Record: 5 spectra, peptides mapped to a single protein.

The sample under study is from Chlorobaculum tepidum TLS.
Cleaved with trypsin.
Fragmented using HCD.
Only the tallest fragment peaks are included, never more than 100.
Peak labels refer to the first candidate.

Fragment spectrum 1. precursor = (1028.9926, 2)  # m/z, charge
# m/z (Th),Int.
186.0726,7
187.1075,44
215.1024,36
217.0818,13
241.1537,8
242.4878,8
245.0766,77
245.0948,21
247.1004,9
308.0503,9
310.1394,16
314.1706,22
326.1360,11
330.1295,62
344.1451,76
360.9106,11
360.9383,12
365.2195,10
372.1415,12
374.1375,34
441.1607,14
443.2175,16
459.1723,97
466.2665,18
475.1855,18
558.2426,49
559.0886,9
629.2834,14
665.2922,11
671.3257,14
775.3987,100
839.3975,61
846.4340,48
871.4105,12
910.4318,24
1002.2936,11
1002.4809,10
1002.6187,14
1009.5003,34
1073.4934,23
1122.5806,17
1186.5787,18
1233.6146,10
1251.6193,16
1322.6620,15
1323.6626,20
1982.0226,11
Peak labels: 365.2195: y3 +FAK; 466.2665: y4 +T; 839.3975: y7 +PM[+15.9949]E; 910.4318: y8 +A; 1073.4934: y9 +Y; 1186.5787: y10 +I; 215.1024: b2 +DV; 330.1295: b3 +D; 459.1723: b4 +E; 558.2426: b5 +V; 671.3257: b6 +I; 871.4105: b8 +AE; 775.3987: y7-CH4SO; 846.4340: y8-CH4SO; 1009.5003: y9-CH4SO; 1122.5806: y10-CH4SO; 1251.6193: y11-CH4SO; 1322.6620: y12-CH4SO; 441.1607: b4-H2O; 187.1075: a2; 217.0818: int(DE-CO); 245.0766: int(DE); 245.0948: int(PM[+15.9949]); 314.1706: int(IAE); 326.1360: int(VDE-H2O); 344.1451: int(VDE); 374.1375: int(PM[+15.9949]E); 443.2175: int(VDEV); 475.1855: int(PM[+15.9949]ET); 1323.6626: y12-CH4SO iso1
Sequences that fit:
#1 DVDEVIAEIYAPM[+15.9949]ETFAK, high

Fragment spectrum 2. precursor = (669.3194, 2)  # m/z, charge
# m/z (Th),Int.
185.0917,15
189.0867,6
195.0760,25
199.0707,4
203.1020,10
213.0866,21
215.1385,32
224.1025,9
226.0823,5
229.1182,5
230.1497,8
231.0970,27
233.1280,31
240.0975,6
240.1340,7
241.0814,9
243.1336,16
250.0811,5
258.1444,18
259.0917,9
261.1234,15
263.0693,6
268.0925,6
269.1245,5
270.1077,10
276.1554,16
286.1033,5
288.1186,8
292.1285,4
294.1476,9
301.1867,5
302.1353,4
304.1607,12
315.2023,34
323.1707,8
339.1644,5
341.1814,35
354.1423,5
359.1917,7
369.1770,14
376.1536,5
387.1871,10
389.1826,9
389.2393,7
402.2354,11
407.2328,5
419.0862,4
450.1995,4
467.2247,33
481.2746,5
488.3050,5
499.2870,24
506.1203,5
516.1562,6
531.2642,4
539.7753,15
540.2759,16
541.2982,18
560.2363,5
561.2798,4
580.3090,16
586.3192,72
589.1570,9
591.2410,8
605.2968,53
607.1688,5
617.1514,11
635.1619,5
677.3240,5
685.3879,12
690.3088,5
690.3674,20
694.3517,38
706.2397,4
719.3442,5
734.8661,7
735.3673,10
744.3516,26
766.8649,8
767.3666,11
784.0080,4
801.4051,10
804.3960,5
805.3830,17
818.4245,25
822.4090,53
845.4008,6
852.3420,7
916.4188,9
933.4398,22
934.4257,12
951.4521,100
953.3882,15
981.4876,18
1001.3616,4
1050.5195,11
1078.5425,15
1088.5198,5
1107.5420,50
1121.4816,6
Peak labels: 304.1607: y2 +ER; 467.2247: y3 +Y; 580.3090: y4 +L; 694.3517: y5 +N; 822.4090: y6 +Q; 951.4521: y7 +E; 1050.5195: y8 +V; 1107.5420: y9 +G; 231.0970: b2 +ET; 288.1186: b3 +G; 387.1871: b4 +V; 450.1995: y3-NH3; 677.3240: y5-NH3; 339.1644: y5-NH3++; 804.3960: y6-H2O; 805.3830: y6-NH3; 933.4398: y7-H2O; 934.4257: y7-NH3; 213.0866: b2-H2O; 270.1077: b3-H2O; 369.1770: b4-H2O; 203.1020: a2; 359.1917: a4; 240.1340: int(TGV-H2O); 258.1444: int(TGV)
Sequences that fit:
#1 ETGVEQNLYER, high
Probably co-isolated: EEPYQSDVIEK (2+, m/z 668.82): 259.0917: b2; 276.1554: y2; 389.2393: y3; 488.3050: y4; 690.3674: y6; 818.4245: y7; 981.4876: y8; 1078.5425: y9

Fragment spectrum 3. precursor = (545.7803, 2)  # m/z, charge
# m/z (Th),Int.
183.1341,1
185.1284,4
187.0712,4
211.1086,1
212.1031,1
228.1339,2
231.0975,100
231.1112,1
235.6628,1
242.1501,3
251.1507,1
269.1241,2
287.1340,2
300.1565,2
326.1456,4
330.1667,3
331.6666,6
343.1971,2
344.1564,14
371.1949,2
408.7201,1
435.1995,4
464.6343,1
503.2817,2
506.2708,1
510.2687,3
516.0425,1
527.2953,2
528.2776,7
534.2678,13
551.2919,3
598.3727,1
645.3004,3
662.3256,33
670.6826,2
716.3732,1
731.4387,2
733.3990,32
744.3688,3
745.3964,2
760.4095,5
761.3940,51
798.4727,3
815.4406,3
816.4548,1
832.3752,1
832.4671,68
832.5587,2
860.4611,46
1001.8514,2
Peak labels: 231.0975: y2 +PD; 330.1667: y3 +V; 435.1995: b3 +RDY; 534.2678: b4 +V; 662.3256: b5 +Q; 331.6666: b5++; 761.3940: b6 +V; 860.4611: b7 +V; 645.3004: b5-NH3; 744.3688: b6-NH3; 506.2708: a4; 733.3990: a6; 832.4671: a7; 228.1339: int(VQ)
Sequences that fit:
#1 RDYVQVVPD, high

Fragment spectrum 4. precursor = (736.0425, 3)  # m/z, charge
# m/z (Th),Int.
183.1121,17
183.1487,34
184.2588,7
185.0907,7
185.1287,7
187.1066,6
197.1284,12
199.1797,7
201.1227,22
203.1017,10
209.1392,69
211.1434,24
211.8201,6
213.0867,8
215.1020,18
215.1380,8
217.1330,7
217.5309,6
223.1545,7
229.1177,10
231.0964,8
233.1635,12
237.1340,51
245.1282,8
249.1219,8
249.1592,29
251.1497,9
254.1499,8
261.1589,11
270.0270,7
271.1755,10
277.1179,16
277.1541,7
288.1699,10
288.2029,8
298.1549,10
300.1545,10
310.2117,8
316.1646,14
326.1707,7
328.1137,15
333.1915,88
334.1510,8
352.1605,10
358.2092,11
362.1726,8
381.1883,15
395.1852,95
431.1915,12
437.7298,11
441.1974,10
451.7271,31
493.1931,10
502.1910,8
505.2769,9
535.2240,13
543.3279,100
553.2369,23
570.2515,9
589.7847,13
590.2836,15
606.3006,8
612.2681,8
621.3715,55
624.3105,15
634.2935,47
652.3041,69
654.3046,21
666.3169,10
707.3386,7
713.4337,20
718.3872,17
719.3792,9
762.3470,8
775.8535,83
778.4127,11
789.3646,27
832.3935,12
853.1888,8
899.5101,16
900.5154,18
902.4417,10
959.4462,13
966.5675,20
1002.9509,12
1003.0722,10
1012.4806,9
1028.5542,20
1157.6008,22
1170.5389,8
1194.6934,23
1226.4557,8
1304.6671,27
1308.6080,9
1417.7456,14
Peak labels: 333.1915: y2 +WK; 543.3279: y4 +PI; 713.4337: y6 +GL; 899.5101: y7 +W; 1028.5542: y8 +E; 1157.6008: y9 +E; 1304.6671: y10 +F; 1417.7456: y11 +L; 237.1340: b2 +HV; 352.1605: b3 +D; 553.2369: b5 +NS; 277.1179: b5++; 652.3041: b6 +V; 789.3646: b7 +H; 395.1852: b7++; 902.4417: b8 +L; 451.7271: b8++; 589.7847: b10++ +FE; 654.3046: b11++ +E; 775.8535: b13++ +WG; 832.3935: b14++ +L; 316.1646: y2-NH3; 334.1510: b3-H2O; 535.2240: b5-H2O; 634.2935: b6-H2O; 209.1392: a2; 624.3105: a6; 183.1487: int(LP-CO); 187.1066: int(SV); 211.1434: int(LP); 215.1020: int(VD); 223.1545: int(HL-CO); 233.1635: int(LF-CO); 251.1497: int(HL); 261.1589: int(LF); 502.1910: int(EEWG); 590.2836: b10++ iso1; 900.5154: y7 iso1
Sequences that fit:
#1 HVDNSVHLFEEWGLPIWK, high

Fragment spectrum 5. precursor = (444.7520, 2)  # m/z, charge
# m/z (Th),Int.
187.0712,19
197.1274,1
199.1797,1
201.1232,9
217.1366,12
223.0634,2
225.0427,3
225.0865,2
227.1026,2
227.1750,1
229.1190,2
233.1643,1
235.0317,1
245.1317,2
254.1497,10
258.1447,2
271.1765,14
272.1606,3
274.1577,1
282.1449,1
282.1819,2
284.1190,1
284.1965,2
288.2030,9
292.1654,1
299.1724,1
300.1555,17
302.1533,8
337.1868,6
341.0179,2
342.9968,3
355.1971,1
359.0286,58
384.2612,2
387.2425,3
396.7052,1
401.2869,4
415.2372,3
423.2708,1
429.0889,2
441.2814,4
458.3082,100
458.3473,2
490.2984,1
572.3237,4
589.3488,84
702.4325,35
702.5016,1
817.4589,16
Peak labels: 288.2030: y2 +IR; 401.2869: y3 +I; 458.3082: y4 +G; 589.3488: y5 +M; 702.4325: y6 +L; 817.4589: y7 +D; 187.0712: b2 +AD; 300.1555: b3 +L; 271.1765: y2-NH3; 384.2612: y3-NH3; 441.2814: y4-NH3; 572.3237: y5-NH3; 282.1449: b3-H2O; 272.1606: a3; 199.1797: int(II-CO); 201.1232: int(DL-CO); 217.1366: int(LM-CO); 227.1750: int(II); 229.1190: int(DL); 245.1317: int(LM); 284.1965: int(GII); 302.1533: int(LMG); 415.2372: int(LMGI)
Sequences that fit:
#1 ADLMGIIR, high

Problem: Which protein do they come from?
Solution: Adenylylsulfate reductase, alpha subunit (apsA, Q8KE27).

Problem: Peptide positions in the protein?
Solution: ADLMGIIR (89-96), HVDNSVHLFEEWGLPIWK (106-123), ETGVEQNLYER (179-189), DVDEVIAEIYAPMETFAK (497-514), RDYVQVVPD (650-658).

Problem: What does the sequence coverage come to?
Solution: 64 of its 658 residues (10%).